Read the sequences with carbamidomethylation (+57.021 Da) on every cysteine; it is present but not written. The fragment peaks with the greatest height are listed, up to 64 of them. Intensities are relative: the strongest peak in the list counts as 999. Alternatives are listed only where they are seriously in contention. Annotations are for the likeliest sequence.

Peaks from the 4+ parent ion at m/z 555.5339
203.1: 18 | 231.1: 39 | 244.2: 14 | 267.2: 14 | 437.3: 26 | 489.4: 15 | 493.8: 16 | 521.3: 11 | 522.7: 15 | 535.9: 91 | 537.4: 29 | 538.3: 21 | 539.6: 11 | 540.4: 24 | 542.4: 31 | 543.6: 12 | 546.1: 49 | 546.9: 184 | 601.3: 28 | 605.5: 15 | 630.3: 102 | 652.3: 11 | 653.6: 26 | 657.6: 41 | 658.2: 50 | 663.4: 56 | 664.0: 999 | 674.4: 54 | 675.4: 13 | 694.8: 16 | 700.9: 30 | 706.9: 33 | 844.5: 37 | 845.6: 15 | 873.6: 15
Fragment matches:
* 630.3 = y6
* 601.3 = y18(3+)
* 664.0 = y20(3+) +TS
* 706.9 = y21(3+) +E
* 231.1 = b2 +TE
Suggested sequence: TETSSSTTSKPRPASATVGEPK, probability 0.90
Modifications: none
Formula: C91H155N27O37
Calculated monoisotopic mass: 2218.1077 Da
Intensity explained: 56%
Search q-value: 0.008
Order taken from the database: T3-S4, S5-A16, T17-K22

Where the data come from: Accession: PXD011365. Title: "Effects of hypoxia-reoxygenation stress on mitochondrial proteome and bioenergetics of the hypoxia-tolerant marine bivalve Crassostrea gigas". The sample was taken from Magallana gigas. The sample: material: gill mitochondria; extract: phosphoprotein-enriched mitochondrial proteins. Protease: trypsin. Which fragmentation method? CID. Fragment masses are of low resolution, good to about 0.5 m/z.